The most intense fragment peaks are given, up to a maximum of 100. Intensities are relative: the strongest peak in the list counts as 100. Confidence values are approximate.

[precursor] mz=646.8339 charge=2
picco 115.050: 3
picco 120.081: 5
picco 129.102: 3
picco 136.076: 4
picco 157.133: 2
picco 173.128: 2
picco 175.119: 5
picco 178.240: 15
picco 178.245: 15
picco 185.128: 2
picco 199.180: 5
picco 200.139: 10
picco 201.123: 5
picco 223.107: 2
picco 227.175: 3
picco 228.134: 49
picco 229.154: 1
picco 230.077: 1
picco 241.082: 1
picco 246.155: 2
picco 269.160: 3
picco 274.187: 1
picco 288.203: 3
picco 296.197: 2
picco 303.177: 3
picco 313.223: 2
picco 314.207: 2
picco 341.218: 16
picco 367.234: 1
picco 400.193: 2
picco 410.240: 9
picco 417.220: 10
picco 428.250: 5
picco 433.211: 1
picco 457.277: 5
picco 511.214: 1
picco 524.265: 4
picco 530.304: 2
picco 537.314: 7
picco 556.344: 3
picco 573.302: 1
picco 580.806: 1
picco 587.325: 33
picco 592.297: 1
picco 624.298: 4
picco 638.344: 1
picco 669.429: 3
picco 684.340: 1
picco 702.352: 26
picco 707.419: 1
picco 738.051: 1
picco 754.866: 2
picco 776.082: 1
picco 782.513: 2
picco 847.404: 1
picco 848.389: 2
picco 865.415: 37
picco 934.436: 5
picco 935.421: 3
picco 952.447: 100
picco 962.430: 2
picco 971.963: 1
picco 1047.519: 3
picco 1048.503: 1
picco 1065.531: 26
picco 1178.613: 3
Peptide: [+43.0058]-ALLSYDGLNQR
Certainty: 90%
Modifications: carbamylation on the N-terminus | Elemental formula: C55H89N17O19 | Calculated monoisotopic mass: 1291.6521 Da | Explained intensity: 81% | Cleavages seen: 10 of 10 | From protein: Mammalian ependymin-related protein 1 (EPDR1, Q9UM22) | Protein positions: 65-75 | Organism: Homo sapiens
Peaks accounted for: b1 115.05; Imm-Y 136.08; int. LS-CO 173.13; y1 175.12; int. LL-CO 199.18; a2 200.14; int. LS 201.12; int. LL 227.18; b2 228.13; int. LLS-H2O 296.20; y2 303.18; a3 313.22; int. LLS 314.21; b3 341.22; y3-NH3 400.19; b4-H2O 410.24; y3 417.22; b4 428.25; y7++ 433.21; y9-H2O++ 524.27; y4 530.30; b5-H2O 573.30; y10-H2O++ 580.81; y5 587.33; y6-H2O 684.34; y6 702.35; y7-H2O 847.40; y7-NH3 848.39; y7 865.42; y8-H2O 934.44; y8-NH3 935.42; y8 952.45; y9-H2O 1047.52; y9-NH3 1048.50; y9 1065.53; y10 1178.61

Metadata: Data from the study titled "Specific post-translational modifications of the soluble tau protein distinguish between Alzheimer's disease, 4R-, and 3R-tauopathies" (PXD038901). The analysed material came from Homo sapiens. Experimental condition: material: post mortem brain cortex. Proteins were digested with trypsin. Recorded with HCD fragmentation (instrument: Orbitrap Fusion Lumos).